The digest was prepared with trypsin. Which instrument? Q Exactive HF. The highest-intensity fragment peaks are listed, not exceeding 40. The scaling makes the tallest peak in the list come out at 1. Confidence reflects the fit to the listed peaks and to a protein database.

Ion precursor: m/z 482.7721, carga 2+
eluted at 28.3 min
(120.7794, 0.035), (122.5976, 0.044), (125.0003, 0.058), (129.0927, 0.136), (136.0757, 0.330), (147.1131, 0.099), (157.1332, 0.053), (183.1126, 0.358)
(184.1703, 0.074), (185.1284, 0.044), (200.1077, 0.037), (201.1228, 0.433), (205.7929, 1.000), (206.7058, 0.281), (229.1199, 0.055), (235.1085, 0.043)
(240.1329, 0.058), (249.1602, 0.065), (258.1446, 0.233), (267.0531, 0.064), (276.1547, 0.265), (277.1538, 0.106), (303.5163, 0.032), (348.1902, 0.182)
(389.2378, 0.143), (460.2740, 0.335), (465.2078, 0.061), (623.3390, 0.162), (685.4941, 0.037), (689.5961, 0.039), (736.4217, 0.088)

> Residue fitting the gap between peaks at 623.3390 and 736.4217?
For a gap of 113.0827, the match is leucine or isoleucine (L/I), with residue mass 113.0841.

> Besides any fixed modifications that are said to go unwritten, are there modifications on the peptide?
Negative.

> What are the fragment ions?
{"136.0757": "immonium Y", "147.1131": "y1", "157.1332": "internal AI-CO", "185.1284": "internal AI", "201.1228": "a2", "229.1199": "b2", "235.1085": "internal YA", "249.1602": "internal LY-CO", "258.1446": "y2-H2O", "276.1547": "y2", "277.1538": "internal LY", "348.1902": "internal LYA", "389.2378": "y3", "460.2740": "y4", "623.3390": "y5", "736.4217": "y6"}

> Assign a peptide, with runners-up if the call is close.
EVLYAIEK, firm, 99%

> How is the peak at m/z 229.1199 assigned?
m/z 229.1199, ion b2, the first 2 residues (EV), charge 1+.